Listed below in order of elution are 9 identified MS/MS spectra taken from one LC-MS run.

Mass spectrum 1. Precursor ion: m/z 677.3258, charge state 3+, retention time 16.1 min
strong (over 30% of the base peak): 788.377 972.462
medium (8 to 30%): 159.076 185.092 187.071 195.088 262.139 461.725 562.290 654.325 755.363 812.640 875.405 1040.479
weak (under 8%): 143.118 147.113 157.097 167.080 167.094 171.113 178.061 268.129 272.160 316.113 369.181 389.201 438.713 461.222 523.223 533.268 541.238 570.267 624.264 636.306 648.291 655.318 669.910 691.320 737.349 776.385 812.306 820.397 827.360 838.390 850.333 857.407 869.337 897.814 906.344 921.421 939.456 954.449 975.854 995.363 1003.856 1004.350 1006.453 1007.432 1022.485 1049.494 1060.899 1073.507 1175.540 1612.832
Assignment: GHGSTTITTTTPSPEGGETAK
How sure: 99%
Alternatives: n/a
Error: -2.2 ppm
Protein: Protein phosphatase methylesterase 1 (SMACR_00231, A0A8S9A1D1)
Observed mass: 2028.956 Da
Peak assignments:
147.113 y1
562.290 y6
691.320 y7
788.377 y8
875.405 y9
972.462 y10
1073.507 y11
195.088 b2
541.238 b6
654.325 b7
755.363 b8
857.407 y9-H2O
954.449 y10-H2O
523.223 b6-H2O
636.306 b7-H2O
737.349 b8-H2O
369.181 b8-H2O++
838.390 b9-H2O
939.456 b10-H2O
167.094 a2
157.097 int(PS-CO)
167.080 int(PS-H2O)
185.092 int(PS)
187.071 int(EG)
Probable co-eluting peptide: TGLGEELGHDDDDDDDDDKDRDDK, 4+, precursor 677.02. Ions: b2 159.076, y2 262.139, b3 272.160, y4 533.268, y5 648.291, y6 776.385

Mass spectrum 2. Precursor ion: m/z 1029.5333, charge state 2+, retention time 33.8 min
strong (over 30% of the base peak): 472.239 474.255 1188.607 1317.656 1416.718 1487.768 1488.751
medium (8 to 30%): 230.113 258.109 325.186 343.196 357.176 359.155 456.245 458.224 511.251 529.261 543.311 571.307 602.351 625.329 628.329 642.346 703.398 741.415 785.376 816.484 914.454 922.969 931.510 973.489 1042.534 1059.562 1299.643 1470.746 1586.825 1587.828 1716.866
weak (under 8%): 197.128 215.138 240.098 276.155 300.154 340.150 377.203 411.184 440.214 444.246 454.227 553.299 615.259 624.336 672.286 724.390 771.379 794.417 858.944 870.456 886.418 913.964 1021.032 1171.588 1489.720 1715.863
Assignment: ITQEVAVEEQDITKPTEK
How sure: 99%
Alternatives: n/a
Error: -0.4 ppm
Protein: Uncharacterized protein (SMACR_08204, A0A8S8ZES2)
Observed mass: 2057.052 Da
Peak assignments:
276.155 y2
377.203 y3
474.255 y4
602.351 y5
703.398 y6
816.484 y7
931.510 y8
1059.562 y9
1188.607 y10
1317.656 y11
1416.718 y12
1487.768 y13
1586.825 y14
1715.863 y15
215.138 b2
343.196 b3
472.239 b4
571.307 b5
642.346 b6
741.415 b7
870.456 b8
456.245 y4-H2O
1042.534 y9-NH3
1171.588 y10-NH3
1299.643 y11-H2O
197.128 b2-H2O
325.186 b3-H2O
454.227 b4-H2O
553.299 b5-H2O
624.336 b6-H2O
724.390 b7-NH3
444.246 a4
543.311 a5
230.113 int(TQ)
240.098 int(QE-H2O)
258.109 int(QE)
300.154 int(EVA)
357.176 int(QEV)
359.155 int(TQE)
458.224 int(TQEV)
1587.828 y14 isotope

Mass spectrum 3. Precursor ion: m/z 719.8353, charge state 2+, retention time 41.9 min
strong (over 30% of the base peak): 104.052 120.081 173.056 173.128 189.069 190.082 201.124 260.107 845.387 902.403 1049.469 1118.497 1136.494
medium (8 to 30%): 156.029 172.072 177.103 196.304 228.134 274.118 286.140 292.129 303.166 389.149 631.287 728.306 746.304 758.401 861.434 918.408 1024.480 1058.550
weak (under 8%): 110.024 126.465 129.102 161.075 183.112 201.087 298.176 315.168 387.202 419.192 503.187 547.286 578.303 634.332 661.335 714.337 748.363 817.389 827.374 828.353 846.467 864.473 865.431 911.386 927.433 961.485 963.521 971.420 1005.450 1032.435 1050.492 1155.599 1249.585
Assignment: MGAENKDVGFSLNG
How sure: 99%
Alternatives: n/a
Error: +0.2 ppm
Protein: Phytanoyl-CoA dioxygenase family protein (SMACR_03481, A0A8S8ZXQ5)
Observed mass: 1437.656 Da
Peak assignments:
190.082 y2
303.166 y3
189.069 b2
260.107 b3
389.149 b4
503.187 b5
631.287 b6
746.304 b7
845.387 b8
902.403 b9
1049.469 b10
1136.494 b11
1249.585 b12
172.072 y2-H2O
173.056 y2-NH3
286.140 y3-NH3
728.306 b7-H2O
827.374 b8-H2O
828.353 b8-NH3
1032.435 b10-NH3
1118.497 b11-H2O
161.075 a2
817.389 a8
173.128 int(SL-CO)
183.112 int(SL-H2O)
201.087 int(AE)
201.124 int(SL)
228.134 int(LN)
274.118 int(GFS-H2O)
292.129 int(GFS)
315.168 int(SLN)
419.192 int(DVGF)
104.052 immonium M
120.081 immonium F
Probable co-eluting peptide: KVTSENVPPKQEGVGAVPPDSLAAESIR, 4+, precursor 719.63. Ions: b7 758.401, y8 846.467, y10 1058.550, y11 1155.599

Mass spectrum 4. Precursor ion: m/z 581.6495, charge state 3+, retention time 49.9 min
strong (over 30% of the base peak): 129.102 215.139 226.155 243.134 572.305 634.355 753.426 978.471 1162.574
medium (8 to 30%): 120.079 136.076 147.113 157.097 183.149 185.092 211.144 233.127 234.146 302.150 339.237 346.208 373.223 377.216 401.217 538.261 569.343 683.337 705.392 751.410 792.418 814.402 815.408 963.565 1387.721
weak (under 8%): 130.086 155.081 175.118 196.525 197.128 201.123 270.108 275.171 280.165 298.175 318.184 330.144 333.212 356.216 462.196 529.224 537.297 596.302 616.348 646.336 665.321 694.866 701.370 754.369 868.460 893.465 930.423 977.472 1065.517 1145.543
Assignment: LELPKPGDTSAPGFVSK
How sure: 99%
Alternatives: n/a
Error: +0.9 ppm
Protein: Thioredoxin domain-containing protein (SMACR_01003, A0A8S8ZHF7)
Observed mass: 1741.927 Da
Peak assignments:
147.113 y1
234.146 y2
333.212 y3
537.297 y5
634.355 y6
705.392 y7
792.418 y8
893.465 y9
1065.517 y11
1162.574 y12
1387.721 y14
243.134 b2
356.216 b3
129.102 y1-H2O
130.086 y1-NH3
616.348 y6-H2O
1145.543 y12-NH3
215.139 a2
155.081 int(PG)
183.149 int(LP-CO)
211.144 int(LP)
226.155 int(PK)
270.108 int(PGD)
302.150 int(PGF)
339.237 int(LPK)
401.217 int(PGFV)
529.224 int(PGDTSA)
596.302 int(PKPGDT)
120.079 immonium F

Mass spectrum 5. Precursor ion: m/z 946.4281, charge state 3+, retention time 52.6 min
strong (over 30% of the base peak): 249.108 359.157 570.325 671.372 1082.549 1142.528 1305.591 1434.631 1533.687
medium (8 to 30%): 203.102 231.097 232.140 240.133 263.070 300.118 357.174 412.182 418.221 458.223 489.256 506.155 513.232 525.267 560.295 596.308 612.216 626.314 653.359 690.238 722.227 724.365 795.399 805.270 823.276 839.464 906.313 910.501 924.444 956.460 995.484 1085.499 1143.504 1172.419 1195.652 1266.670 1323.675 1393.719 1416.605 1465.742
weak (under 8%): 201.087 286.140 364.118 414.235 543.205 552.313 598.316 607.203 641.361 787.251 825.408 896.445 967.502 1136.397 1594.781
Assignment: GKVEGVTPAAGDIAGAAEATTDGDAM[Oxidation]DTTE
How sure: 99%
Alternatives: n/a
Error: +2.4 ppm
Protein: U-box domain-containing protein (SMACR_04077, A0A8S8ZK50)
Observed mass: 2836.262 Da
Peak assignments:
249.108 y2
612.216 y5
1172.419 y11
414.235 b4
570.325 b6
671.372 b7
839.464 b9
910.501 b10
1082.549 b12
598.316 b13++
1266.670 b14
1323.675 b15
231.097 y2-H2O
552.313 b6-H2O
653.359 b7-H2O
240.133 int(PAA)
286.140 int(VEG)
357.174 int(AGDI)
364.118 int(M[Oxidation]DT)
412.182 int(PAAGD)
525.267 int(PAAGDI)

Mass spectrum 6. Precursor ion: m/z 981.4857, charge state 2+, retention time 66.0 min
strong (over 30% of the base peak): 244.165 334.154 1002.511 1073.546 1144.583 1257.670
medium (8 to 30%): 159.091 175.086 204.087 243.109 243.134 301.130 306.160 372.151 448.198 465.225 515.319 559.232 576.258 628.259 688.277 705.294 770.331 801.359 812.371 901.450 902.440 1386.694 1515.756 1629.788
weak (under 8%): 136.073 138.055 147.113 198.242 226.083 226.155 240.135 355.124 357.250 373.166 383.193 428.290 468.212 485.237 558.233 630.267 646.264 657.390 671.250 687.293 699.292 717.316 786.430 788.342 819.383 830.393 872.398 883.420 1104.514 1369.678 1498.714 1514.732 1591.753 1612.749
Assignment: FWNQEIAATDEAASALPK
How sure: 99%
Alternatives: n/a
Error: +1.9 ppm
Protein: Histidine kinase group protein (SMACR_00215, A0A8S9A4P1)
Observed mass: 1960.957 Da
Peak assignments:
147.113 y1
244.165 y2
357.250 y3
428.290 y4
515.319 y5
657.390 y7
786.430 y8
901.450 y9
1002.511 y10
1073.546 y11
1144.583 y12
1257.670 y13
1386.694 y14
334.154 b2
448.198 b3
576.258 b4
705.294 b5
226.155 y2-H2O
1369.678 y14-NH3
559.232 b4-NH3
687.293 b5-H2O
688.277 b5-NH3
801.359 b6-NH3
872.398 b7-NH3
306.160 a2
243.109 int(NQ)
243.134 int(EI)
301.130 int(WN)
372.151 int(NQE)
485.237 int(NQEI)
558.233 int(WNQE)
159.091 immonium W

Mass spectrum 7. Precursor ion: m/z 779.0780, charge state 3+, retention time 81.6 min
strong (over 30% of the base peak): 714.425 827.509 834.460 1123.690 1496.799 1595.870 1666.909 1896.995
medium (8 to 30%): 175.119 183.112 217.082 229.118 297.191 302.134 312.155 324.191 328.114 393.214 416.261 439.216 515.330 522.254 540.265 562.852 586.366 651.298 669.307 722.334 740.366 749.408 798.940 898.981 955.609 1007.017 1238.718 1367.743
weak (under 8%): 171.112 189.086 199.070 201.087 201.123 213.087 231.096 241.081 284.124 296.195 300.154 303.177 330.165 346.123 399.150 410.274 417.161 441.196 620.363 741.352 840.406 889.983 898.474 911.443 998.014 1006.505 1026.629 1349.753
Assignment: [Gln->pyro-Glu]-QVLDTEAVEEDPAKLQAVLQR
How sure: 99%
Alternatives: n/a
Error: +2.3 ppm
Protein: PCI domain-containing protein (SMACR_04308, A0A8S9A2G9)
Observed mass: 2334.212 Da
Peak assignments:
175.119 y1
303.177 y2
416.261 y3
515.330 y4
586.366 y5
714.425 y6
827.509 y7
955.609 y8
1026.629 y9
1123.690 y10
1238.718 y11
1496.799 y13
1595.870 y14
1666.909 y15
898.474 y16++
1896.995 y17
1006.505 y18++
324.191 b3
439.216 b4
540.265 b5
669.307 b6
1349.753 y12-H2O
998.014 y18-NH3++
522.254 b5-H2O
651.298 b6-H2O
722.334 b7-H2O
183.112 a2
296.195 a3
171.112 int(AV)
189.086 int(DT-CO)
199.070 int(DT-H2O)
201.087 int(EA)
201.123 int(LD-CO)
213.087 int(DP)
217.082 int(DT)
229.118 int(LD)
231.096 int(TE)
284.124 int(DPA)
297.191 int(PAK)
300.154 int(EAV)
302.134 int(TEA)
312.155 int(LDT-H2O)
328.114 int(DTE-H2O)
330.165 int(LDT)
346.123 int(DTE)
410.274 int(PAKL)
417.161 int(DTEA)

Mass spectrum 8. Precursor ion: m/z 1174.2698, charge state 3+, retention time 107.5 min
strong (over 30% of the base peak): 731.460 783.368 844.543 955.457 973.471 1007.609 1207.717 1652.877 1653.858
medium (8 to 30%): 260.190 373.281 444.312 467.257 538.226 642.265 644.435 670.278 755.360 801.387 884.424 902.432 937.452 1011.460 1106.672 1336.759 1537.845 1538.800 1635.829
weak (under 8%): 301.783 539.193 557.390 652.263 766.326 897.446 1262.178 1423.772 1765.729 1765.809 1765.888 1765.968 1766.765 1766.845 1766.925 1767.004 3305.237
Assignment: SLLGGGMGGATAPGADNTNLIDNSETVYISSLALLK
How sure: 90%
Alternatives: n/a
Error: +3.1 ppm
Protein: MPN domain-containing protein (SMACR_01502, A0A8S8ZL55)
Observed mass: 3519.788 Da
Peak assignments:
373.281 y3
444.312 y4
557.390 y5
644.435 y6
731.460 y7
844.543 y8
1007.609 y9
1106.672 y10
1207.717 y11
1336.759 y12
1423.772 y13
1537.845 y14
1652.877 y15
1765.968 y16
801.387 b10
902.432 b11
973.471 b12
1635.829 y15-NH3
467.257 b6-H2O
783.368 b10-H2O
884.424 b11-H2O
955.457 b12-H2O

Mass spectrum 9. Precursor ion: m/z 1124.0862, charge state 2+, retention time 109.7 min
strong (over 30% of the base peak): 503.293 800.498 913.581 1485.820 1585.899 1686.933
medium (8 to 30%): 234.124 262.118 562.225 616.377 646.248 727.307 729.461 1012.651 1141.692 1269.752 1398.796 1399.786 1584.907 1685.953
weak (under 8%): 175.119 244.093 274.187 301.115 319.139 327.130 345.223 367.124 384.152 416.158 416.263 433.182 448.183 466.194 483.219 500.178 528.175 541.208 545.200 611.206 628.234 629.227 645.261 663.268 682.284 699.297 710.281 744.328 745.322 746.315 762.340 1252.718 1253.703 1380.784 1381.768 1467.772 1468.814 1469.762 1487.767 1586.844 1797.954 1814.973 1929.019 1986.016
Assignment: NFGNETVSEQEVLALLSAAVR
How sure: 99%
Alternatives: n/a
Error: +1.6 ppm
Protein: Polyketide synthase protein (SMACR_07685, A0A8S8ZY07)
Observed mass: 2246.158 Da
Peak assignments:
175.119 y1
274.187 y2
345.223 y3
416.263 y4
503.293 y5
616.377 y6
729.461 y7
800.498 y8
913.581 y9
1012.651 y10
1141.692 y11
1269.752 y12
1398.796 y13
1485.820 y14
1584.907 y15
1685.953 y16
1814.973 y17
1929.019 y18
262.118 b2
319.139 b3
433.182 b4
562.225 b5
663.268 b6
762.340 b7
1252.718 y12-NH3
1380.784 y13-H2O
1381.768 y13-NH3
1797.954 y17-NH3
416.158 b4-NH3
545.200 b5-NH3
645.261 b6-H2O
646.248 b6-NH3
744.328 b7-H2O
234.124 a2
244.093 int(NE)
301.115 int(GNE)
448.183 int(FGNE)

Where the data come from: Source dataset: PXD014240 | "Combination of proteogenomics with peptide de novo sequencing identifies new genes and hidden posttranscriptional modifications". Sampled organism(s): Sordaria macrospora. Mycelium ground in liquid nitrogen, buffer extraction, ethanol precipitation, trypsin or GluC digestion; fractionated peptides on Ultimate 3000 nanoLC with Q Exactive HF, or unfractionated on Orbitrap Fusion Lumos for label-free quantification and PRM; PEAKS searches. Sample conditions: strain: R19027 (wild type); genotype: wild type; genome: PRJNA391581; material: mycelium; time: 7 days; medium: BMM liquid medium; method: trypsin digestion, pH 8. The proteins were cleaved with trypsin.